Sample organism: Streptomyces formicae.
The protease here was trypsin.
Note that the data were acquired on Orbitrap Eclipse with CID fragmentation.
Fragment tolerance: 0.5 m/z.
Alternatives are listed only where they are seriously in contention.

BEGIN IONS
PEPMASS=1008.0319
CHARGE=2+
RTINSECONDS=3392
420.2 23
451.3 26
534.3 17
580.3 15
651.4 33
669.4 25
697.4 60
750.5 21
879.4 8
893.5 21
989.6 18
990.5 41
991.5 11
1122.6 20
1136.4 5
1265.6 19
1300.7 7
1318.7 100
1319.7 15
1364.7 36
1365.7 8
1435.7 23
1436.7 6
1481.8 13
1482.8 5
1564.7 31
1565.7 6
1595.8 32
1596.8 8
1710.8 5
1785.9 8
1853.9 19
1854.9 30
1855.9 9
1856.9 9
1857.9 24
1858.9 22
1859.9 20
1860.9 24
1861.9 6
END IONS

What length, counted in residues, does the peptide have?
Its length is 12 residues.

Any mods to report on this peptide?
Yes, specifically a TMTpro tag on the N-terminus and a TMTpro tag on K12.

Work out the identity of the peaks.
1318.7 → y9
697.4 → b3
990.5 → b6-H2O or y6-NH3
1364.7 → b9
651.4 → y3
1595.8 → y11
1564.7 → b11
451.3 → y1
669.4 → a3
1435.7 → b10
420.2 → b1
750.5 → y4
893.5 → b5
1122.6 → y7
1265.6 → b8
989.6 → y6-H2O
534.3 → b2
580.3 → y2
1319.7 → y9+i
1481.8 → y10
879.4 → y5
1365.7 → b9+i
1596.8 → y11+i
1300.7 → y9-H2O
1436.7 → b10+i
1565.7 → b11+i
1136.4 → b7
1482.8 → y10+i

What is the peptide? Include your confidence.
(+304.21)-DNYPVDQEVAEK(+304.21)
ID confidence: near certain
Could also be: none

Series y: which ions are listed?
y1, y2, y3, y4, y5, y7, y9, y10 and y11.